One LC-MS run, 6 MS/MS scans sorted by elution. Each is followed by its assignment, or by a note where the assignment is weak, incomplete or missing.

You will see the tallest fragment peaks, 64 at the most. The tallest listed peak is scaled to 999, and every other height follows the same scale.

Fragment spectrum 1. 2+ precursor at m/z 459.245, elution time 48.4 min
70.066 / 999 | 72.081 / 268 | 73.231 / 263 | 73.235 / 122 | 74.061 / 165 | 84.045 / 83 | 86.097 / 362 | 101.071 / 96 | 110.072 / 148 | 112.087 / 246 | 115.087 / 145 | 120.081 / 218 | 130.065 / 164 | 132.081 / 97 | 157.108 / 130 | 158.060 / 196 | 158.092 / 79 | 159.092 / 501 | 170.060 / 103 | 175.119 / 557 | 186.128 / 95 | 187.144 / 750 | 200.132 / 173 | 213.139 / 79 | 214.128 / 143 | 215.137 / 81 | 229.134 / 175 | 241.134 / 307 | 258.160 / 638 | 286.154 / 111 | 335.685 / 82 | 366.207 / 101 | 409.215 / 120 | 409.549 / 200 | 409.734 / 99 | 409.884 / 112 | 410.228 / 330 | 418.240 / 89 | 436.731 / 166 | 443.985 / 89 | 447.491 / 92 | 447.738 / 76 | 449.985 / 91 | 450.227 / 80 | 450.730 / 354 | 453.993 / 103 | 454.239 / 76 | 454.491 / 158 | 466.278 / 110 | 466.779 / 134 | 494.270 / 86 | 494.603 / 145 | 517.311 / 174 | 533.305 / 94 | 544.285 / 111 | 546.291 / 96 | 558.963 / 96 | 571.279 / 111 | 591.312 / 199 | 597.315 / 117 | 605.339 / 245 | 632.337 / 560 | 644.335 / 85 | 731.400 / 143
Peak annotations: {"175.119": "y1", "418.240": "y3", "517.311": "y4", "632.337": "y5", "731.400": "y6", "366.207": "y6++", "286.154": "b2", "157.108": "y1-H2O", "158.092": "y1-NH3", "258.160": "a2", "450.730": "parent-NH3++", "72.081": "imm. V", "112.087": "imm. R-NH3", "159.092": "imm. W"}
Suggested sequence: WVDVKDR (very high, 98%)
Theoretical neutral mass: 916.4767 Da
Matched intensity: 32%
Bond coverage: 5 of 6

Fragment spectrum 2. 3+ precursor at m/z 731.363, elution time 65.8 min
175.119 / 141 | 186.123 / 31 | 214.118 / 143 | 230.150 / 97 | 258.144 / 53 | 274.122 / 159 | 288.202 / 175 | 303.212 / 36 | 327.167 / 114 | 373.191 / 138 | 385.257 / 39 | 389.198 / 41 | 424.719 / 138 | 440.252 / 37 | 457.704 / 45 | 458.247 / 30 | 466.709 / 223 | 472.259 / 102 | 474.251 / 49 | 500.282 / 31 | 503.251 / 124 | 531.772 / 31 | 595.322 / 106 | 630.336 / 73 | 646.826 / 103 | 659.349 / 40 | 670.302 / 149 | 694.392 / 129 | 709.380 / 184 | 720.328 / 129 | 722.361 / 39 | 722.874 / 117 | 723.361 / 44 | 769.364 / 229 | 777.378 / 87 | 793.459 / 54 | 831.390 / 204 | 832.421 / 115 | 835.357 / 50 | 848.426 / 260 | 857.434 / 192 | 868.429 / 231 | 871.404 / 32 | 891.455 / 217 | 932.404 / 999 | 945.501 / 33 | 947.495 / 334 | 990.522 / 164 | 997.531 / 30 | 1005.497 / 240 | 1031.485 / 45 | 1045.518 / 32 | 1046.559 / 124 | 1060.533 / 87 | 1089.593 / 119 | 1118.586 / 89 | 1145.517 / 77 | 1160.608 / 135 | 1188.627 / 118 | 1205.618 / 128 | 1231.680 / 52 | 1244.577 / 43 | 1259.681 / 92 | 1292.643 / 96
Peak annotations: {"175.119": "y1", "720.328": "y6", "835.357": "y7", "932.404": "y8", "466.709": "y8++", "1031.485": "y9", "1145.517": "y10", "1244.577": "y11", "186.123": "b3++", "500.282": "b4", "777.378": "b6", "389.198": "b6++", "848.426": "b7", "424.719": "b7++", "947.495": "b8", "474.251": "b8++", "1046.559": "b9", "1160.608": "b10", "1259.681": "b11", "630.336": "b11++", "457.704": "y8-H2O++", "831.390": "b7-NH3", "1231.680": "a11", "214.118": "internal VN"}
Suggested sequence: LRTEYNAVVNVPDTNSNER isolated at M+1 (very high, 99%)
Theoretical neutral mass: 2190.0665 Da
Matched intensity: 45%
Bond coverage: 11 of 18

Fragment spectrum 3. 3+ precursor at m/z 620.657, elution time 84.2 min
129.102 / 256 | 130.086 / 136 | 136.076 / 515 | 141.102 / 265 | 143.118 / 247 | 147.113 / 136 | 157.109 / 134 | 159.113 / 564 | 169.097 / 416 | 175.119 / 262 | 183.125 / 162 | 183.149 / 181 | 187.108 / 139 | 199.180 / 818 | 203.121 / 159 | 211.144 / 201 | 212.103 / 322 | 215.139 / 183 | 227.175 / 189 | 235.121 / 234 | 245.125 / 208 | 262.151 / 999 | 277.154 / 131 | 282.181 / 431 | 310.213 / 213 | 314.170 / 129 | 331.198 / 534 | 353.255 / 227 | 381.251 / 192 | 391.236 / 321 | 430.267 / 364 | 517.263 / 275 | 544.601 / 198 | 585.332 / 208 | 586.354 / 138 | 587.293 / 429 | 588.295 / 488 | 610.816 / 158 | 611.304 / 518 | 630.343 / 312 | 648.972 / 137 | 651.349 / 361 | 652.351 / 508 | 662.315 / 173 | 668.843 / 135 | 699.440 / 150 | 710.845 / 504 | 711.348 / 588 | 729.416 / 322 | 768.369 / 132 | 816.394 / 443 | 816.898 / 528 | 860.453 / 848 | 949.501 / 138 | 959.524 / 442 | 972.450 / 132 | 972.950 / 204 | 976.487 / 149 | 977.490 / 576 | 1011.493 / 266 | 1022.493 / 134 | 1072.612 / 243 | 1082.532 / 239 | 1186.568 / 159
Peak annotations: {"147.113": "y1", "391.236": "y3", "1186.568": "y9", "662.315": "y10++", "710.845": "y11++", "816.394": "y13++", "544.601": "y13+++", "227.175": "b2", "129.102": "y1-H2O", "130.086": "y1-NH3", "277.154": "y2-NH3", "1022.493": "y8-NH3", "949.501": "b8-NH3", "199.180": "a2", "711.348": "y11++ M+1", "816.898": "y13++ M+1"}
Suggested sequence: LIPNPHFFEDKEPFK isolated at M+2 (high, 90%)
Theoretical neutral mass: 1856.9461 Da
Matched intensity: 25%
Bond coverage: 6 of 14

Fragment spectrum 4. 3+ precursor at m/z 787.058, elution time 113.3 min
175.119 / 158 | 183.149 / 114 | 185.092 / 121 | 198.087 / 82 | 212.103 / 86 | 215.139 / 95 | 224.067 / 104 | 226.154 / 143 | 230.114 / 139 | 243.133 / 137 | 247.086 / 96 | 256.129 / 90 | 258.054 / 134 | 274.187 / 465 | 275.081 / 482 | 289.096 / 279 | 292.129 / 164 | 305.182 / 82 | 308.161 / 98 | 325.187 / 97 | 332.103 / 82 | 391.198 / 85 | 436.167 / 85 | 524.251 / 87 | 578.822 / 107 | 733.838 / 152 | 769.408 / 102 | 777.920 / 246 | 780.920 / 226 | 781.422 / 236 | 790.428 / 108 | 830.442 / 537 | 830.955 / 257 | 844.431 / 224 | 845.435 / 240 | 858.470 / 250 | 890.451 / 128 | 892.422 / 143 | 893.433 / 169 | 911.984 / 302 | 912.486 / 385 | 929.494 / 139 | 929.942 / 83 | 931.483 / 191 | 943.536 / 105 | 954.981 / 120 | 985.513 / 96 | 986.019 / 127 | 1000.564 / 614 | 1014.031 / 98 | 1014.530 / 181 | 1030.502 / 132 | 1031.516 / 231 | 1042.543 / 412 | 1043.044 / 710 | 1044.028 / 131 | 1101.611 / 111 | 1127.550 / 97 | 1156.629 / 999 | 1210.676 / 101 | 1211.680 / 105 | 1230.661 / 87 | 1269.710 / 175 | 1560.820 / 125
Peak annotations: {"175.119": "y1", "830.442": "y6", "931.483": "y7", "1156.629": "y9", "578.822": "y9++", "1269.710": "y10", "1560.820": "y12", "780.920": "y12++", "911.984": "y14++", "985.513": "y15++", "1014.031": "y16++", "1042.543": "y17++", "275.081": "b2", "332.103": "b3", "258.054": "b2-NH3", "247.086": "a2", "391.198": "internal VYQ", "781.422": "y12++ M+1", "912.486": "y14++ M+1", "986.019": "y15++ M+1", "1014.530": "y16++ M+1", "1043.044": "y17++ M+1"}
Suggested sequence: NC(cam)GGFYVYQLPKTPVC(cam)WLR isolated at M+1 (very high, 99%)
Theoretical neutral mass: 2357.1449 Da
Matched intensity: 48%
Bond coverage: 10 of 18

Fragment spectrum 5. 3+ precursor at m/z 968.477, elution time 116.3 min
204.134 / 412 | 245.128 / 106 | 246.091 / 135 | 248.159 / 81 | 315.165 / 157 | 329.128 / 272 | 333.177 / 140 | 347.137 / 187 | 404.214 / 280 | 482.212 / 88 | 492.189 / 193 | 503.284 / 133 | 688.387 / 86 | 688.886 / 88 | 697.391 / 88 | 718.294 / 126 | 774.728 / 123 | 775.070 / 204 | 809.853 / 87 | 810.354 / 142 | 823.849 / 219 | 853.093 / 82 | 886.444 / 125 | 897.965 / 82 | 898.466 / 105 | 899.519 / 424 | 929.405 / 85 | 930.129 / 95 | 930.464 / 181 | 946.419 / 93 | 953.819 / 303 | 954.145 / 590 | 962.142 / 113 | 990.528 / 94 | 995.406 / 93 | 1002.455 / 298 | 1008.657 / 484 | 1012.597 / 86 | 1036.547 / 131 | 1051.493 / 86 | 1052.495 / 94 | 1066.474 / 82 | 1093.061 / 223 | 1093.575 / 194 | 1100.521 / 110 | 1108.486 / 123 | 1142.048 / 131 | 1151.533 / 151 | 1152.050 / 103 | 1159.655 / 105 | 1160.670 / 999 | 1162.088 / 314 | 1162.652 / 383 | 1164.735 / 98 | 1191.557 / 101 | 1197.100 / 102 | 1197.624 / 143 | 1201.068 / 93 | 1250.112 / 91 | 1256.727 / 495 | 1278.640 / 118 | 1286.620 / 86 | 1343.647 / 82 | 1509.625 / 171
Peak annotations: {"204.134": "y2", "333.177": "y3", "404.214": "y4", "503.284": "y5", "899.519": "y9", "1012.597": "y10", "1159.655": "y11", "1256.727": "y12", "697.391": "y13++", "897.965": "y17++", "1093.061": "y20++", "1197.100": "y22++", "1278.640": "y23++", "886.444": "y24+++", "946.419": "b16++", "1051.493": "b18++", "1151.533": "b20++", "1201.068": "b21++", "315.165": "y3-H2O", "688.387": "y13-H2O++", "688.886": "y13-NH3++", "898.466": "y17++ M+1"}
Suggested sequence: (fo)-AM(ox)TYAHNYLGQTDHPFLPVTVVAEGK (low, 55%) / AM(ox)T(fo)YAHNYLGQTDHPFLPVTVVAEGK (very low, 20%) / another sequence or form (very low, 25%)

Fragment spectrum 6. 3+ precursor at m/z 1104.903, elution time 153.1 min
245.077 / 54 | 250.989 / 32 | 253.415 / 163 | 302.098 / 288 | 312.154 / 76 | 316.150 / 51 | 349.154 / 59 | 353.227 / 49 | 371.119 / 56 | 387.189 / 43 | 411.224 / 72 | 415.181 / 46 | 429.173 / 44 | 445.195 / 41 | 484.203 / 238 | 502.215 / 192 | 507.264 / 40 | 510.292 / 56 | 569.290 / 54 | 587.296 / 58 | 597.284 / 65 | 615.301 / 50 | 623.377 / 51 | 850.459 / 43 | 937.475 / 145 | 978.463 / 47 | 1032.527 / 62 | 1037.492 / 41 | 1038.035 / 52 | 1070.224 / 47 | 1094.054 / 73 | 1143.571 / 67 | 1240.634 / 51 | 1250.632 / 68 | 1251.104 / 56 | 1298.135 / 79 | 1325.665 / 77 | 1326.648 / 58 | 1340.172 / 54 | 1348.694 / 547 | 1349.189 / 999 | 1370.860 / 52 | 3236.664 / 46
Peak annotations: {"1032.527": "y10", "1240.634": "y12", "1094.054": "y21++", "1143.571": "y22++", "1250.632": "y24++", "1348.694": "y26++", "316.150": "b3", "445.195": "b4", "502.215": "b5", "615.301": "b6", "1340.172": "y26-NH3++", "484.203": "b5-H2O", "597.284": "b6-H2O", "302.098": "internal DEG", "312.154": "internal PVD", "411.224": "internal PVDV", "415.181": "internal IDEG", "510.292": "internal PVDVV", "623.377": "internal PVDVVL", "1349.189": "y26++ M+1"}
Suggested sequence: SIDEGIPVDVVLSSGWTALMHAANSGNTELVK isolated at M+2 (high, 90%)
Theoretical neutral mass: 3309.6551 Da
Matched intensity: 69%
Bond coverage: 9 of 31

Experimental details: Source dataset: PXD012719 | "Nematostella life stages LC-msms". Organism of origin: Nematostella vectensis. The enzyme used for digestion was trypsin. The instrument was Q Exactive, and the fragmentation method was HCD.